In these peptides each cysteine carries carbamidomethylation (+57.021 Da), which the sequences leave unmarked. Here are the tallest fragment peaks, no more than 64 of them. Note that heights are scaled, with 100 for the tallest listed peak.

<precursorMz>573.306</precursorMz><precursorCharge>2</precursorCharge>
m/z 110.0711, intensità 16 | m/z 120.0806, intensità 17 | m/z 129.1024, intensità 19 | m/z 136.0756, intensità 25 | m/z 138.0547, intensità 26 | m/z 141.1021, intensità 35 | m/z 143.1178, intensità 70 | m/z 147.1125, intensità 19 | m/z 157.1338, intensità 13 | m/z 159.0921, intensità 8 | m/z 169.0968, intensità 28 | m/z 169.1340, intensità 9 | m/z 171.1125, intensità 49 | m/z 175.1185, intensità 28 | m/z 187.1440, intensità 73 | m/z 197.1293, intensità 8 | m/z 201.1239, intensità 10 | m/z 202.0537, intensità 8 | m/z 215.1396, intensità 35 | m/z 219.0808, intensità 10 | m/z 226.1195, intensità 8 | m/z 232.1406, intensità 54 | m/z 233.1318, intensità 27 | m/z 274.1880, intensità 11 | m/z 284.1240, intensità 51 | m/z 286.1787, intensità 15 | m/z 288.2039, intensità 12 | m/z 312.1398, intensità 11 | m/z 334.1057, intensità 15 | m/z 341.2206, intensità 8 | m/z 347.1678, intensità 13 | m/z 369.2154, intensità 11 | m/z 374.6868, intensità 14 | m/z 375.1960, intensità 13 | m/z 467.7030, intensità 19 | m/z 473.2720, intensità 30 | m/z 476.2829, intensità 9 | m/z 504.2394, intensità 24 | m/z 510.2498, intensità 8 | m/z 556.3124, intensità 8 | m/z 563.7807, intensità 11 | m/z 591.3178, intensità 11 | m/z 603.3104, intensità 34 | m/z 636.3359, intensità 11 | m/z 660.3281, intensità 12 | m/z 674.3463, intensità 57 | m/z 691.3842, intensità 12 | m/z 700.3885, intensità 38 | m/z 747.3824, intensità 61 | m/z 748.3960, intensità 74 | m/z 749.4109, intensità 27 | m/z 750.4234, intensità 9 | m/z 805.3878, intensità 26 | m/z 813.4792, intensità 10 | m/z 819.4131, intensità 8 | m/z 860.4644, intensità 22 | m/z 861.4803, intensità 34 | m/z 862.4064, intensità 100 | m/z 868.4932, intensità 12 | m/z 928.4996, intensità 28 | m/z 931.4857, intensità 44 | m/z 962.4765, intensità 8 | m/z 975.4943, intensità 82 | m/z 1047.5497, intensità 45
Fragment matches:
  175.12 y1+
  375.20 y3+
  504.24 y4+
  603.31 y5+
  674.35 y6+
  805.39 y7+
  862.41 y8+
  975.49 y9+
  171.11 b2+
  341.22 b4+
  143.12 a2+
Ranking: {"AVLGMAVEAER": "very strong"}
Modified residues: none; Monoisotopic mass: 1144.5910 Da; Backbone bonds with an ion: 8 of 10

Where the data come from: The sample was taken from Scophthalmus maximus. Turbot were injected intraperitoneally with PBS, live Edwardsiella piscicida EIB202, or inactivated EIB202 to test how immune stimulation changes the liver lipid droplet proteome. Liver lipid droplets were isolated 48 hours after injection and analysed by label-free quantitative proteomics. Experimental condition: material: liver lipid droplets; time: 48 hours post-injection; treatment: PBS injection (control). enzyme=trypsin. The instrument was Q Exactive HF, and the fragmentation method was HCD.